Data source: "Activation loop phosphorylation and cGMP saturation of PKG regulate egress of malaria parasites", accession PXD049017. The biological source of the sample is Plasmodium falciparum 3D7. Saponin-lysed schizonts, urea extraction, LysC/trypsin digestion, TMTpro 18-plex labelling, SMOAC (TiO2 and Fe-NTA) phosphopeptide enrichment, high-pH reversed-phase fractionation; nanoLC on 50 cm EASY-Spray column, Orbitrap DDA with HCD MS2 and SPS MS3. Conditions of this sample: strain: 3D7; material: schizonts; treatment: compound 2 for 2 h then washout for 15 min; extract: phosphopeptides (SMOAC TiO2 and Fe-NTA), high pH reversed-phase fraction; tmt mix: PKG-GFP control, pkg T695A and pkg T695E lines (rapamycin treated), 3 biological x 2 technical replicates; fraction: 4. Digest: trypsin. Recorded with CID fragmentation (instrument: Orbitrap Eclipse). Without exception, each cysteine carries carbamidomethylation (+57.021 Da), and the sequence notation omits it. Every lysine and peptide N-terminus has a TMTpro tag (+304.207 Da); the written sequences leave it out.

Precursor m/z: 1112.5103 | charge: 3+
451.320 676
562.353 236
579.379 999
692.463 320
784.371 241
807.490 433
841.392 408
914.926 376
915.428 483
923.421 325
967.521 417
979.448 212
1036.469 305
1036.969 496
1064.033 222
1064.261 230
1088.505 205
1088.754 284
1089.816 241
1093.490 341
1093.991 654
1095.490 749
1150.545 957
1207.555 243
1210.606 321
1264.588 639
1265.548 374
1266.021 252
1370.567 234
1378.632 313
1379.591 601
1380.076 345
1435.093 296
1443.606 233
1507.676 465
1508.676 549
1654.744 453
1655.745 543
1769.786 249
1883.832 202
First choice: NEM[Oxidation]NNNLNNEFNNNEENCDIQK
Estimated probability: 0.99
Modifications: oxidation on M3 | Elemental formula: C122[13C]14H213N37[15N]4O52S2 | Precursor mass error: +0.4 ppm | Intensity explained: 69% | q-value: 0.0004 | Species: Plasmodium falciparum | Residues whose order the peaks leave open: N1-N5, N6-L7, N13-E15, E16-N17
Marked peaks:
451.320 676 y1
562.353 236 y2-NH3
579.379 999 y2
692.463 320 y3
784.371 241 y10++
807.490 433 y4
841.392 408 y11++
914.926 376 y12++
915.428 483 y12++ isotope
923.421 325 b5
967.521 417 y5
979.448 212 y13++
1036.469 305 y14++
1036.969 496 y14++ isotope
1064.033 222 ?
1064.261 230 ?
1088.505 205 ?
1088.754 284 ?
1089.816 241 ?
1093.490 341 y15++
1093.991 654 y15++ isotope
1095.490 749 ?
1150.545 957 b7
1207.555 243 ?
1210.606 321 y7
1264.588 639 b8
1265.548 374 ?
1266.021 252 ?
1370.567 234 ?
1378.632 313 b9
1379.591 601 ?
1380.076 345 ?
1435.093 296 ?
1443.606 233 ?
1507.676 465 b10
1508.676 549 b10 isotope
1654.744 453 b11
1655.745 543 b11 isotope
1769.786 249 ?
1883.832 202 ?